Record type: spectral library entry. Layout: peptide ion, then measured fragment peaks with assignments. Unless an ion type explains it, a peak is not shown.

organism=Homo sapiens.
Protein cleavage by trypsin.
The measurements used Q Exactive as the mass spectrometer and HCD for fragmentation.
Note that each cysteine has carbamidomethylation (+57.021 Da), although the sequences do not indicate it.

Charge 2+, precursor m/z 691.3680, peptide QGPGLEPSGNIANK
mz:101.072 ab:0.130 a1
mz:102.056 ab:0.056 immonium E
mz:129.104 ab:0.399 y1-H2O
mz:130.087 ab:0.082 y1-NH3
mz:147.115 ab:0.194 y1
mz:155.084 ab:0.108 int(GP)
mz:158.094 ab:0.073 a2
mz:168.079 ab:0.097 b2-H2O
mz:186.090 ab:0.102 b2
mz:261.159 ab:0.172 y2
mz:266.115 ab:0.144 b3-NH3
mz:268.171 ab:0.085 int(PGL)
mz:323.139 ab:0.545 b4-NH3
mz:332.198 ab:0.165 y3
mz:356.159 ab:0.075 int(PSGN)
mz:397.215 ab:0.204 int(PGLE)
mz:435.244 ab:0.053 b5-H2O
mz:436.227 ab:0.222 b5-NH3
mz:469.247 ab:0.089 int(PSGNI)
mz:540.284 ab:0.061 int(PSGNIA)
mz:564.287 ab:0.125 b6-H2O
mz:582.291 ab:0.057 b6
mz:598.826 ab:0.193 y12++
mz:616.351 ab:0.061 y6
mz:682.359 ab:0.338 parent-H2O++
mz:703.380 ab:0.073 y7
mz:782.428 ab:0.053 y8-H2O
mz:783.414 ab:0.099 y8-NH3
mz:800.436 ab:1.000 y8
mz:911.466 ab:0.144 y9-H2O
mz:919.448 ab:0.085 b10-H2O
mz:929.480 ab:0.243 y9
mz:1099.589 ab:0.075 y11
mz:1103.558 ab:0.087 b12-H2O
Confidence: 0.99

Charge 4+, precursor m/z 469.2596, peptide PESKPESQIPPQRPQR
mz:175.121 ab:0.113 y1
mz:199.109 ab:0.213 a2
mz:216.100 ab:0.067 int(SQ)
mz:227.106 ab:0.170 b2
mz:293.507 ab:0.086 y7+++
mz:314.135 ab:0.055 b3
mz:391.229 ab:0.144 y6++
mz:400.234 ab:0.067 y3
mz:431.245 ab:0.130 y7-NH3++
mz:433.708 ab:0.043 b8-NH3++
mz:439.757 ab:1.000 y7++
mz:464.755 ab:0.081 parent-H2O++++
mz:465.005 ab:0.089 parent-NH3++++
mz:478.270 ab:0.170 y12+++
mz:496.298 ab:0.229 y8++
mz:549.976 ab:0.068 y14+++
mz:551.820 ab:0.042 y9-NH3++
mz:555.283 ab:0.040 int(PESQI)
mz:560.328 ab:0.120 y9++
mz:592.989 ab:0.051 y15+++
mz:593.325 ab:0.095 y15+++ isotope
mz:603.839 ab:0.596 y10++
mz:625.342 ab:0.044 parent+++
mz:668.361 ab:0.139 y11++
mz:716.898 ab:0.781 y12++
mz:764.427 ab:0.041 y6-NH3
mz:861.473 ab:0.072 y7-NH3
mz:883.420 ab:0.092 b8
Confidence: 0.99